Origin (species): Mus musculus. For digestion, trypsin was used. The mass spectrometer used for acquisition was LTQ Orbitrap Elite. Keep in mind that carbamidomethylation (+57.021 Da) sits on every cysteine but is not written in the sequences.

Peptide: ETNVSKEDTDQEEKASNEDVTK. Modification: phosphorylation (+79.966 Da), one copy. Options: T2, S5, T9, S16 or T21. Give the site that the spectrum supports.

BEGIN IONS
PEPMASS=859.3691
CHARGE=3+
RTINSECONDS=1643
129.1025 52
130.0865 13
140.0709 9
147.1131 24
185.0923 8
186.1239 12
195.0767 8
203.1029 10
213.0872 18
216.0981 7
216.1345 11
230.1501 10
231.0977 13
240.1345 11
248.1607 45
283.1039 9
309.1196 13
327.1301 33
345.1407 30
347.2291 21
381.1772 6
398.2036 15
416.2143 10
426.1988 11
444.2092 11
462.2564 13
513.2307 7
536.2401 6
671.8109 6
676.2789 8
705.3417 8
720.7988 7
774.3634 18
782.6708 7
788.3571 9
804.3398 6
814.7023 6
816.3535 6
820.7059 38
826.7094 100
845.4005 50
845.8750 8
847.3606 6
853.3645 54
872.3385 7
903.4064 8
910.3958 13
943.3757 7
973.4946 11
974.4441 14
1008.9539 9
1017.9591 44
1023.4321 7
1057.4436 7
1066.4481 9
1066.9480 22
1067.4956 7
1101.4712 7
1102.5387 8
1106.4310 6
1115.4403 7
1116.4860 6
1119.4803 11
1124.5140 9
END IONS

The modification sits at S16, so the peptide is ETNVSKEDTDQEEKAS[Phospho]NEDVTK. Judged by y2 at 248.1607, y3 at 347.2291 and y4 at 462.2564, the fit is to S16 and not to T21. For y7 at 872.3385, y8 at 943.3757 and b10 at 1119.4803, S16 gives a match and placement on T9 gives none. The ion evidence from b8 at 903.4064, y17 2+ at 1023.4321 and b10 at 1119.4803 matches a modified S16 and not a modification on S5.

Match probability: 0.99
What each peak is: 826.7094 parent-H3PO4 3+, 853.3645 parent-H2O 3+, 129.1025 y1-H2O, 845.4005 y8-H3PO4, 248.1607 y2, 1017.9591 y18-H3PO4 2+, 327.1301 b3-H2O, 345.1407 b3, 147.1131 y1, 1066.9480 y18 2+, 347.2291 y3, 774.3634 y7-H3PO4, 213.0872 b2-H2O, 974.4441 y17-H3PO4 2+, 231.0977 b2, 462.2564 y4, 130.0865 y1-NH3, 910.3958 y16-H3PO4 2+, 216.1345 int(SK), 426.1988 b4-H2O, 444.2092 b4, 973.4946 y9-H3PO4, 1119.4803 b10, 203.1029 a2, 230.1501 y2-H2O, 416.2143 a4, 1066.4481 b19-H3PO4 2+, 788.3571 y14-H3PO4 2+, 1124.5140 y20-H3PO4 2+, 705.3417 y6, 1102.5387 y10-H3PO4, 903.4064 b8, 845.8750 y15-H3PO4 2+, 1101.4712 b10-H2O, 513.2307 b5-H2O, 720.7988 y12-NH3 2+, 216.0981 int(TN), 1067.4956 y19-H3PO4 2+, 782.6708 y20 3+, 1023.4321 y17 2+, 943.3757 y8, 872.3385 y7, 1115.4403 b19 2+, 816.3535 y21 3+, 1116.4860 y19 2+, 536.2401 y9 2+, 1106.4310 b19-H2O 2+